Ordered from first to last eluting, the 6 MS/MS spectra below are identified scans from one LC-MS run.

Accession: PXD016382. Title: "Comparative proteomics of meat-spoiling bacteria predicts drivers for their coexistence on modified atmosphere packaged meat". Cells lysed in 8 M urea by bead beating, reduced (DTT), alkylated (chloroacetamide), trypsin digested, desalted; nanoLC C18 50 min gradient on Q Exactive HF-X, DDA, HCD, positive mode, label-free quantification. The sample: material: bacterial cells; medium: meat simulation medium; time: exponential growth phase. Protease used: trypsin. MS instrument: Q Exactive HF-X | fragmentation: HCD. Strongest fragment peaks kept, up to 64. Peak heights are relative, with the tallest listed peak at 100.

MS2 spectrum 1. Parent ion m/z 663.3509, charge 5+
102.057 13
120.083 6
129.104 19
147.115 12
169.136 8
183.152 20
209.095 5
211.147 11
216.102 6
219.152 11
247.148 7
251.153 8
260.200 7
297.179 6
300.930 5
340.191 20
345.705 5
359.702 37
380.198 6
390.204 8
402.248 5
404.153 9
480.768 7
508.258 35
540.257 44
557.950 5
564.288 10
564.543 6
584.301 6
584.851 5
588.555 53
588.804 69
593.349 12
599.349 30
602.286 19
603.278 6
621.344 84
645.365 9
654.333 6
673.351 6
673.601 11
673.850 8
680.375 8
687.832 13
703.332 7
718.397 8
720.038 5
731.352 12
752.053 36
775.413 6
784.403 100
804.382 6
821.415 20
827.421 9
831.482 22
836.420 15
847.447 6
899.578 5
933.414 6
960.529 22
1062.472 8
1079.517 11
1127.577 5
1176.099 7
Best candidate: IHEQLPIEPPVEEKPISPSKEETTPDNEK as its M+2 isotope (firm, 99%)
Annotated peaks:
102.057 13 imm E
120.083 6 ?
129.104 19 y1-H2O
147.115 12 y1
169.136 8 ?
183.152 20 internal LP-CO
209.095 5 ?
211.147 11 internal LP
216.102 6 ?
219.152 11 ?
247.148 7 ?
251.153 8 b2
260.200 7 ?
297.179 6 ?
300.930 5 ?
340.191 20 internal PIE
345.705 5 ?
359.702 37 b6 2+
380.198 6 b3
390.204 8 y3
402.248 5 ?
404.153 9 ?
480.768 7 b8 2+
508.258 35 b4
540.257 44 ?
557.950 5 y15 3+
564.288 10 ?
564.543 6 ?
584.301 6 ?
584.851 5 ?
588.555 53 ?
588.804 69 ?
593.349 12 a5
599.349 30 ?
602.286 19 y5
603.278 6 ?
621.344 84 b5
645.365 9 ?
654.333 6 ?
673.351 6 ?
673.601 11 ?
673.850 8 ?
680.375 8 internal PPVEEK
687.832 13 y12 2+
703.332 7 y6
718.397 8 b6
720.038 5 ?
731.352 12 y13 2+
752.053 36 y20 3+
775.413 6 ?
784.403 100 y21 3+
804.382 6 y7
821.415 20 ?
827.421 9 y22 3+
831.482 22 b7
836.420 15 y15 2+
847.447 6 ?
899.578 5 ?
933.414 6 ?
960.529 22 b8
1062.472 8 y9
1079.517 11 ?
1127.577 5 y20 2+
1176.099 7 y21 2+

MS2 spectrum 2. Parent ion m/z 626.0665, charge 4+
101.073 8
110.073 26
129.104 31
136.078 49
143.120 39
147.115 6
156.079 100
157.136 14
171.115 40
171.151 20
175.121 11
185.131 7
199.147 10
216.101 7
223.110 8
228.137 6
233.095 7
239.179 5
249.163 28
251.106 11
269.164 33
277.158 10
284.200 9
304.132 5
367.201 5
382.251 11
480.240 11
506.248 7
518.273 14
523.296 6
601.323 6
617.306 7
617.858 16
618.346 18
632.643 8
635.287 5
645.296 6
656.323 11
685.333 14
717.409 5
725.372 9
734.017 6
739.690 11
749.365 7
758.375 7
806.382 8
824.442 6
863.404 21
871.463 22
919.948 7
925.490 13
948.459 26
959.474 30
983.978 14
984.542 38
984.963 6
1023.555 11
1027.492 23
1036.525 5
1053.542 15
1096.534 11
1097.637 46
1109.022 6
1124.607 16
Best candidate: VAIYSAGLNNTYHHPNIEAMER as its M+1 isotope (firm, 99%)
Annotated peaks:
101.073 8 ?
110.073 26 imm H
129.104 31 ?
136.078 49 imm Y
143.120 39 a2
147.115 6 ?
156.079 100 ?
157.136 14 internal AI-CO
171.115 40 b2
171.151 20 ?
175.121 11 y1
185.131 7 internal AI
199.147 10 ?
216.101 7 internal NT
223.110 8 internal YS-CO
228.137 6 internal LN
233.095 7 internal YS-H2O
239.179 5 ?
249.163 28 internal IY-CO
251.106 11 internal YS
269.164 33 ?
277.158 10 internal IY
284.200 9 b3
304.132 5 ?
367.201 5 ?
382.251 11 ?
480.240 11 y8 2+
506.248 7 y4
518.273 14 ?
523.296 6 ?
601.323 6 ?
617.306 7 y10 2+
617.858 16 ?
618.346 18 ?
632.643 8 y16 3+
635.287 5 y5
645.296 6 ?
656.323 11 y17 3+
685.333 14 y18 3+
717.409 5 ?
725.372 9 ?
734.017 6 ?
739.690 11 y19 3+
749.365 7 y12 2+
758.375 7 ?
806.382 8 y13 2+
824.442 6 ?
863.404 21 y14 2+
871.463 22 ?
919.948 7 y15 2+
925.490 13 ?
948.459 26 y16 2+
959.474 30 y8
983.978 14 y17 2+
984.542 38 ?
984.963 6 ?
1023.555 11 ?
1027.492 23 y18 2+
1036.525 5 ?
1053.542 15 ?
1096.534 11 y9
1097.637 46 ?
1109.022 6 y19 2+
1124.607 16 ?

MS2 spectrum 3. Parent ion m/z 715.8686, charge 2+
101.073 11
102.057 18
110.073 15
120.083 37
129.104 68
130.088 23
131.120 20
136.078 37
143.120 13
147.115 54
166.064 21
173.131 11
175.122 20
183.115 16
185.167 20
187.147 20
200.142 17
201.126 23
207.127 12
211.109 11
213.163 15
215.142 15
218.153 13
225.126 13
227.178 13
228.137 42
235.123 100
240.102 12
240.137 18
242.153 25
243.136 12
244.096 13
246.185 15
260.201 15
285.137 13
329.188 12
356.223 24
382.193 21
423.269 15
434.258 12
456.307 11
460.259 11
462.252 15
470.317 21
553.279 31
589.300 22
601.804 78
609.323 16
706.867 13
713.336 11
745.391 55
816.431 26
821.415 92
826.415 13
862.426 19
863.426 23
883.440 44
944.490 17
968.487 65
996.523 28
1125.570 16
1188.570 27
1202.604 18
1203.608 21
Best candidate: LNPHFPEGDYLK as its M+1 isotope (firm, 99%)
Annotated peaks:
101.073 11 ?
102.057 18 imm E
110.073 15 imm H
120.083 37 imm F
129.104 68 y1-H2O
130.088 23 y1-NH3
131.120 20 ?
136.078 37 imm Y
143.120 13 ?
147.115 54 y1
166.064 21 ?
173.131 11 ?
175.122 20 ?
183.115 16 ?
185.167 20 ?
187.147 20 ?
200.142 17 a2
201.126 23 ?
207.127 12 ?
211.109 11 b2-NH3
213.163 15 ?
215.142 15 ?
218.153 13 ?
225.126 13 ?
227.178 13 ?
228.137 42 b2
235.123 100 ?
240.102 12 ?
240.137 18 ?
242.153 25 ?
243.136 12 ?
244.096 13 ?
246.185 15 ?
260.201 15 y2
285.137 13 ?
329.188 12 ?
356.223 24 ?
382.193 21 internal PHF
423.269 15 y3
434.258 12 a4
456.307 11 ?
460.259 11 ?
462.252 15 b4
470.317 21 ?
553.279 31 y9 2+
589.300 22 ?
601.804 78 y10 2+
609.323 16 b5
706.867 13 ?
713.336 11 ?
745.391 55 ?
816.431 26 ?
821.415 92 y7
826.415 13 ?
862.426 19 ?
863.426 23 ?
883.440 44 ?
944.490 17 ?
968.487 65 y8
996.523 28 ?
1125.570 16 ?
1188.570 27 ?
1202.604 18 y10
1203.608 21 y10 isotope

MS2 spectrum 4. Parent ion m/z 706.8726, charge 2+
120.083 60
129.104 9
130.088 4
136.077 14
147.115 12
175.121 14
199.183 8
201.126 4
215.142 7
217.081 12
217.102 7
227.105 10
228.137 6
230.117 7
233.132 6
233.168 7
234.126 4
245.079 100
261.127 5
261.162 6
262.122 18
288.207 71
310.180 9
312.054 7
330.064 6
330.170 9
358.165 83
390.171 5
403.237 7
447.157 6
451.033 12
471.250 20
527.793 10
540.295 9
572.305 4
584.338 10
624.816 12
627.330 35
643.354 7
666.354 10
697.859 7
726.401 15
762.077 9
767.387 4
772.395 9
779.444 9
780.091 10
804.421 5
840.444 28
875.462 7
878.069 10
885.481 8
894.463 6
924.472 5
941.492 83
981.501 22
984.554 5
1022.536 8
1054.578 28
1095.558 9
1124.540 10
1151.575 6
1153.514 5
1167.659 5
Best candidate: DELITNVSHDIR as its M+1 isotope (firm, 99%)
Annotated peaks:
120.083 60 ?
129.104 9 ?
130.088 4 ?
136.077 14 ?
147.115 12 ?
175.121 14 y1
199.183 8 ?
201.126 4 ?
215.142 7 internal IT
217.081 12 ?
217.102 7 ?
227.105 10 ?
228.137 6 ?
230.117 7 ?
233.132 6 ?
233.168 7 ?
234.126 4 ?
245.079 100 b2
261.127 5 ?
261.162 6 ?
262.122 18 ?
288.207 71 y2
310.180 9 ?
312.054 7 ?
330.064 6 ?
330.170 9 a3
358.165 83 b3
390.171 5 ?
403.237 7 y3
447.157 6 ?
451.033 12 ?
471.250 20 b4
527.793 10 y9 2+
540.295 9 y4
572.305 4 b5
584.338 10 y10 2+
624.816 12 ?
627.330 35 y5
643.354 7 ?
666.354 10 ?
697.859 7 prec-NH3 2+
726.401 15 y6
762.077 9 ?
767.387 4 ?
772.395 9 ?
779.444 9 ?
780.091 10 ?
804.421 5 ?
840.444 28 y7
875.462 7 ?
878.069 10 ?
885.481 8 ?
894.463 6 ?
924.472 5 y8-NH3
941.492 83 y8
981.501 22 ?
984.554 5 ?
1022.536 8 ?
1054.578 28 y9
1095.558 9 ?
1124.540 10 b10
1151.575 6 ?
1153.514 5 ?
1167.659 5 y10

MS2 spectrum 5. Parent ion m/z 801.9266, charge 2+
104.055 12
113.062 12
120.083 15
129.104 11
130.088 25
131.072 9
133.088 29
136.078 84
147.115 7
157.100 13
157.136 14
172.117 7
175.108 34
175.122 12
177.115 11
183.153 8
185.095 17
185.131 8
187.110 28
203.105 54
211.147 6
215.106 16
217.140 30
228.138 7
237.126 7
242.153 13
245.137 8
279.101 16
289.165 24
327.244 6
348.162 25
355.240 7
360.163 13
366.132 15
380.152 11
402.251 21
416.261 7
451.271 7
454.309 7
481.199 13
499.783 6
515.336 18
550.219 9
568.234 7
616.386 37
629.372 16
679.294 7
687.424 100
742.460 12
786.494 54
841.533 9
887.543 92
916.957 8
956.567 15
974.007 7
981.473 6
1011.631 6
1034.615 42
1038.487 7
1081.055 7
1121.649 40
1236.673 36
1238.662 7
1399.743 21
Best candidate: TTYDSFTVATLINR as its M+1 isotope (firm, 99%)
Annotated peaks:
104.055 12 ?
113.062 12 ?
120.083 15 imm F
129.104 11 ?
130.088 25 ?
131.072 9 ?
133.088 29 ?
136.078 84 imm Y
147.115 7 ?
157.100 13 ?
157.136 14 ?
172.117 7 ?
175.108 34 a2
175.122 12 y1
177.115 11 ?
183.153 8 ?
185.095 17 b2-H2O
185.131 8 ?
187.110 28 ?
203.105 54 b2
211.147 6 ?
215.106 16 ?
217.140 30 ?
228.138 7 internal IN
237.126 7 ?
242.153 13 ?
245.137 8 ?
279.101 16 internal YD
289.165 24 y2
327.244 6 ?
348.162 25 b3-H2O
355.240 7 ?
360.163 13 ?
366.132 15 internal YDS
380.152 11 internal TYD
402.251 21 y3
416.261 7 ?
451.271 7 ?
454.309 7 ?
481.199 13 b4
499.783 6 ?
515.336 18 y4
550.219 9 b5-H2O
568.234 7 b5
616.386 37 y5
629.372 16 ?
679.294 7 ?
687.424 100 y6
742.460 12 ?
786.494 54 y7
841.533 9 ?
887.543 92 y8
916.957 8 ?
956.567 15 ?
974.007 7 ?
981.473 6 ?
1011.631 6 ?
1034.615 42 y9
1038.487 7 ?
1081.055 7 ?
1121.649 40 y10
1236.673 36 y11
1238.662 7 ?
1399.743 21 y12

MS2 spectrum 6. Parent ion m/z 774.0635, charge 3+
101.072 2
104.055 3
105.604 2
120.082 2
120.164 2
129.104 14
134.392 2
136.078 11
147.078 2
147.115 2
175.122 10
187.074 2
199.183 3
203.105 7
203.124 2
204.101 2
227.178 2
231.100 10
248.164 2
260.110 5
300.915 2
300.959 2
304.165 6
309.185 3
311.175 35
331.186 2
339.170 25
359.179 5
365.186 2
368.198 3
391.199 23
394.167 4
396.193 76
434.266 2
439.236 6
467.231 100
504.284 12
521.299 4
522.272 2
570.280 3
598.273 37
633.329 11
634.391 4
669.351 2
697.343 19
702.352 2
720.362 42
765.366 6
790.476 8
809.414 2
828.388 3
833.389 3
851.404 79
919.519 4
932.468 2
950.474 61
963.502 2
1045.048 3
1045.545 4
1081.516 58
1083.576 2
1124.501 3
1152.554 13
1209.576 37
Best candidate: TEYMADKVGEIYEGVISSVTK as its M+1 isotope (good, 90%)
Annotated peaks:
101.072 2 ?
104.055 3 imm M
105.604 2 ?
120.082 2 ?
120.164 2 ?
129.104 14 y1-H2O
134.392 2 ?
136.078 11 imm Y
147.078 2 ?
147.115 2 y1
175.122 10 ?
187.074 2 ?
199.183 3 ?
203.105 7 a2
203.124 2 ?
204.101 2 ?
227.178 2 ?
231.100 10 b2
248.164 2 y2
260.110 5 ?
300.915 2 ?
300.959 2 ?
304.165 6 ?
309.185 3 y6-NH3 2+
311.175 35 ?
331.186 2 ?
339.170 25 ?
359.179 5 ?
365.186 2 ?
368.198 3 ?
391.199 23 ?
394.167 4 b3
396.193 76 ?
434.266 2 y4
439.236 6 ?
467.231 100 ?
504.284 12 ?
521.299 4 y5
522.272 2 ?
570.280 3 ?
598.273 37 ?
633.329 11 ?
634.391 4 y6
669.351 2 ?
697.343 19 ?
702.352 2 ?
720.362 42 ?
765.366 6 b13 2+
790.476 8 y8
809.414 2 ?
828.388 3 ?
833.389 3 ?
851.404 79 ?
919.519 4 y9
932.468 2 ?
950.474 61 ?
963.502 2 y18 2+
1045.048 3 y19 2+
1045.545 4 y19 2+ isotope
1081.516 58 ?
1083.576 2 ?
1124.501 3 b10
1152.554 13 ?
1209.576 37 ?